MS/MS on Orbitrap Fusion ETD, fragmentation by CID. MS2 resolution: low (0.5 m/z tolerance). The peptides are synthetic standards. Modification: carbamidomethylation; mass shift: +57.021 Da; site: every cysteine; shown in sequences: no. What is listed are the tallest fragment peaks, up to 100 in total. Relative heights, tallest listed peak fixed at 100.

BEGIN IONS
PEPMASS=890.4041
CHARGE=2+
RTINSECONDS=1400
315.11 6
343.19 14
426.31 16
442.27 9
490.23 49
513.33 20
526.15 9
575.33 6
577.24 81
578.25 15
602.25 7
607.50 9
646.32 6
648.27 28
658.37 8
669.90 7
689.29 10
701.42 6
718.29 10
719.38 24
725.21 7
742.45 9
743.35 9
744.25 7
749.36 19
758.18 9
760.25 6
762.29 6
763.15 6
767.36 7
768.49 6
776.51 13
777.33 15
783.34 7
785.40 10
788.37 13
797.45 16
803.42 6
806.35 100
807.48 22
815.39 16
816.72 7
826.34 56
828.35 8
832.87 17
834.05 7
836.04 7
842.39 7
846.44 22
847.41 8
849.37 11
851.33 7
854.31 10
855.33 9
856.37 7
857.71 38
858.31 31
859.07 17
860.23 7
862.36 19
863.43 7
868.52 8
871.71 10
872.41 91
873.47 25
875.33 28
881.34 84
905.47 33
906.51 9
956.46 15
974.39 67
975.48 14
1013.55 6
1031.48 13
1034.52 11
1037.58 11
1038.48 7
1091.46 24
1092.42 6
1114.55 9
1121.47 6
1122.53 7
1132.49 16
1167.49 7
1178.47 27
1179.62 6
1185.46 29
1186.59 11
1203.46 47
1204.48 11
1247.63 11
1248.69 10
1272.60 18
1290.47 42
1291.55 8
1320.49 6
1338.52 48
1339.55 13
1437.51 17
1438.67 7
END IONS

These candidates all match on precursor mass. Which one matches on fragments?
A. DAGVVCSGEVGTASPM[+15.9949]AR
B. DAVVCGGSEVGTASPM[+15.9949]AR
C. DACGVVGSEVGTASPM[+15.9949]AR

Candidate A. How many b and y ions match? 26 for A, 18 for B and 19 for C.

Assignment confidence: confident, 99%
Ions assigned:
490.23 y4
577.24 y5
648.27 y6
749.36 y7
806.35 y8
905.47 y9
1034.52 y10
1091.46 y11
1178.47 y12
1338.52 y13
669.90 y13^2
1437.51 y14
719.38 y14^2
797.45 y16^2
832.87 y17^2
343.19 b4
442.27 b5
602.25 b6
689.29 b7
875.33 b9
974.39 b10
1031.48 b11
1132.49 b12
1203.46 b13
1290.47 b14
1320.49 y13-18
956.46 b10-18
1185.46 b13-18
1272.60 b14-18
315.11 a4
718.29 a8
788.37 y8-18 or y16-18^2
881.34 parent-18^2
578.25 y5 13C
807.48 y8 13C
906.51 y9 13C
975.48 b10 13C
1092.42 y11 13C
1179.62 y12 13C
1186.59 b13-18 13C
1204.48 b13 13C
1291.55 b14 13C
1339.55 y13 13C
1438.67 y14 13C